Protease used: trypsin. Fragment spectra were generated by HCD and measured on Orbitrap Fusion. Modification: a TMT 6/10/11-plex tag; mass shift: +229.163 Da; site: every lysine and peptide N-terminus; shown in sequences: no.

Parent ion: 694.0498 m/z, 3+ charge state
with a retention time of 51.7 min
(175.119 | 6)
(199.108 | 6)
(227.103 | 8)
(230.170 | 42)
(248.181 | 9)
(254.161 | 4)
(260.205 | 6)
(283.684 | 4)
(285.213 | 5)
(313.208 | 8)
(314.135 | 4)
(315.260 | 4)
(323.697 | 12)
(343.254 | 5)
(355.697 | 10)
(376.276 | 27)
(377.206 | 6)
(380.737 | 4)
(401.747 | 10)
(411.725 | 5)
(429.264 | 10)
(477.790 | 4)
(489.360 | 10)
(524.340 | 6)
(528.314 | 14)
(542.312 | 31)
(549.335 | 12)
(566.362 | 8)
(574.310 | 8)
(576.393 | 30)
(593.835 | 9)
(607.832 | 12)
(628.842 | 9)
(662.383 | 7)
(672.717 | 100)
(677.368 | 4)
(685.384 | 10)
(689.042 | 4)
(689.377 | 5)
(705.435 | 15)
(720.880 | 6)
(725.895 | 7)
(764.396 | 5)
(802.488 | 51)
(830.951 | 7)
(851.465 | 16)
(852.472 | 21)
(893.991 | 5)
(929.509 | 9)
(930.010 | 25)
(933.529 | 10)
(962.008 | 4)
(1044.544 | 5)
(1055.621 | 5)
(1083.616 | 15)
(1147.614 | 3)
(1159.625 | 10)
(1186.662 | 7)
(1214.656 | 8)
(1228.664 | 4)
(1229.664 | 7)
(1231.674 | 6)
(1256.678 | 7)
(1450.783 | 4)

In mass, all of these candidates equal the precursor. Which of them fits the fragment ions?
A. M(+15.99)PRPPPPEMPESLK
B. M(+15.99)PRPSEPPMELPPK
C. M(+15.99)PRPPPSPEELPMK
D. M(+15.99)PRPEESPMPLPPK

M(+15.99)PRPPPPEMPESLK, listed as A. b and y ion matches: 17 for A, 6 for B, 10 for C and 6 for D.

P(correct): 99%
Fragment ions:
m/z 230.17: whole tag
m/z 314.14: internal PES
m/z 355.70: b4-NH3++
m/z 376.28: y1
m/z 377.21: b1
m/z 401.75: y5++
m/z 489.36: y2
m/z 566.36: b3-CH4SO
m/z 574.31: b8++
m/z 576.39: y3
m/z 628.84: y9++
m/z 672.72: prec-CH4SO+++
m/z 677.37: y10++
m/z 705.44: y4
m/z 725.90: y11++
m/z 802.49: y5
m/z 852.47: y13++
m/z 933.53: y6
m/z 1083.62: b8-CH4SO
m/z 1147.61: b8
m/z 1159.63: y8
m/z 1214.66: b9-CH4SO
m/z 1256.68: y9
m/z 1450.78: y11